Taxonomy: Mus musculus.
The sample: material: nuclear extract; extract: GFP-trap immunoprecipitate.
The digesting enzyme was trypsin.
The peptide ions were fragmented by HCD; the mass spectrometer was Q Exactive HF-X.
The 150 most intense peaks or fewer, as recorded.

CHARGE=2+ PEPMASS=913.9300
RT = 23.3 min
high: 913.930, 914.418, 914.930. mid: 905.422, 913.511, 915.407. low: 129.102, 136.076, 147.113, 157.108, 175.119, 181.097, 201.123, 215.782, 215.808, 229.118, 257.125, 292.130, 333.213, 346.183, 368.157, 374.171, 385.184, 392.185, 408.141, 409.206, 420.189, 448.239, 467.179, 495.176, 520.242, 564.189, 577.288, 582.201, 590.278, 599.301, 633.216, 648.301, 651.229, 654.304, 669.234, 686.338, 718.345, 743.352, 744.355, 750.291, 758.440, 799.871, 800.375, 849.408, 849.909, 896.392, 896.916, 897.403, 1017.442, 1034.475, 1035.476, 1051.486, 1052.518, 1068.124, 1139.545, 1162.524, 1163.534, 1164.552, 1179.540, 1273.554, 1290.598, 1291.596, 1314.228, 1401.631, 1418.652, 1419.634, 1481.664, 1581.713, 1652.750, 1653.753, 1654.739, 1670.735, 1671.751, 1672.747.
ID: EVYQQQQYGSGGRGNR
How sure: 0.99
Calculated mass: 1825.8456 Da; Precursor error: -0.1 ppm; Intensity explained: 40%; Organism: Mus musculus
Explained peaks:
175.12: y1
346.18: y3
1051.49: y10
1179.54: y11
590.28: y11++
654.30: y12++
718.35: y13++
799.87: y14++
849.41: y15++
229.12: b2
392.19: b3
520.24: b4
648.30: b5
1481.66: b13
1652.75: b15
157.11: y1-H2O
599.30: y6-NH3
686.34: y7-NH3
743.35: y8-NH3
1034.48: y10-NH3
1162.52: y11-NH3
1290.60: y12-NH3
1418.65: y13-NH3
1581.71: y14-NH3
374.17: b3-H2O
201.12: a2
905.42: p-NH3++
913.93: p++
257.13: int. QQ
292.13: int. YQ
385.18: int. QQQ
420.19: int. YQQ
136.08: Imm-Y
744.36: y8-NH3 isotope
800.38: y14++ isotope
849.91: y15++ isotope
1035.48: y10-NH3 isotope
1163.53: y11-NH3 isotope
1291.60: y12-NH3 isotope
1653.75: b15 isotope